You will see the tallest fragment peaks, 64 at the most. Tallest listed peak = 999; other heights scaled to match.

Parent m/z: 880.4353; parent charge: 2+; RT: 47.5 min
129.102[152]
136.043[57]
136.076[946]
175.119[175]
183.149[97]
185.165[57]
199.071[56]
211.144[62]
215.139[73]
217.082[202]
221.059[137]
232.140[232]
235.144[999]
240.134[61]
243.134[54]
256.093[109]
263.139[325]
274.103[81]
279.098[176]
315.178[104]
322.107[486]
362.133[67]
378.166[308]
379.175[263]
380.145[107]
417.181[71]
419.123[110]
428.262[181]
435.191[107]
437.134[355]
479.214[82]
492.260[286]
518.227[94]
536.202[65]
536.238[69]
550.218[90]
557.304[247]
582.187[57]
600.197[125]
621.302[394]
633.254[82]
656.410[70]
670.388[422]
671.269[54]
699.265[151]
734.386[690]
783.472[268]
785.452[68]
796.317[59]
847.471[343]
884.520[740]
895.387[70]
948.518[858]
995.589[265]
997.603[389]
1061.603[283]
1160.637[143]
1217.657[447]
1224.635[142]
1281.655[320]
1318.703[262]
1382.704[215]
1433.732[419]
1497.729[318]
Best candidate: VYDTGM[Dioxidation]ITILEIM[Oxidation]GR 0.90
Modifications: dioxidation on M6 and oxidation on M13; Intensity explained: 90%; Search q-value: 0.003; Protein: Pyrophosphate--fructose 6-phosphate 1-phosphotransferase (pfp, A3DCA6); Order not shown by the fragments: V1-Y2
Ion assignments: 235.14 (a_2+), 136.08 (immonium Y), 948.52 (y_8+), 884.52 (y_8-CH4SO+), 734.39 (y_6+), 322.11 (TGM[Dioxidation] internal), 1217.66 (y_11-CH4SO+), 670.39 (y_6-CH4SO+), 1433.73 (y_13-CH4SO+), 621.30 (y_5+), 997.60 (y_9-CH4SO+), 437.13 (DTGM[Dioxidation] internal), 847.47 (y_7+), 263.14 (b_2+), 1281.66 (y_11+), 1497.73 (y_13+), 378.17 (b_3+), 492.26 (y_4+), 1061.60 (y_9+), 783.47 (y_7-CH4SO+), 379.18 (y_3+), 1318.70 (y_12-CH4SO+), 557.30 (y_5-CH4SO+), 232.14 (y_2+), 1382.70 (y_12+), 217.08 (DT internal), 428.26 (y_4-CH4SO+), 279.10 (YD internal), 175.12 (y_1+), 699.27 (b_6+), 1160.64 (y_10-CH4SO+), 1224.64 (y_10+), 221.06 (GM[Dioxidation] internal), 256.09 (DTG-H2O internal), 435.19 (TGM[Dioxidation]I internal), 380.15 (YDT internal), 315.18 (y_3-CH4SO+), 518.23 (b_5-H2O+), 479.21 (b_4+), 274.10 (DTG internal), 215.14 (IT internal), 895.39 (b_8-H2O+), 536.24 (b_5+), 362.13 (YDT-H2O internal), 199.07 (DT-H2O internal), 243.13 (LE internal), 671.27 (a_6+)

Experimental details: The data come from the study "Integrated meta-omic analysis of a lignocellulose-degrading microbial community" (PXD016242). Recorded for this sample: organism: SEM1b microbial consortium (Ruminiclostridium thermocellum, Coprothermobacter proteolyticus, Methanothermobacter thermautotrophicus and others); material: cells from culture; medium: spruce cellulose medium; time: 23 h. Digestion protease: trypsin. MS instrument: Q Exactive | fragmentation: HCD.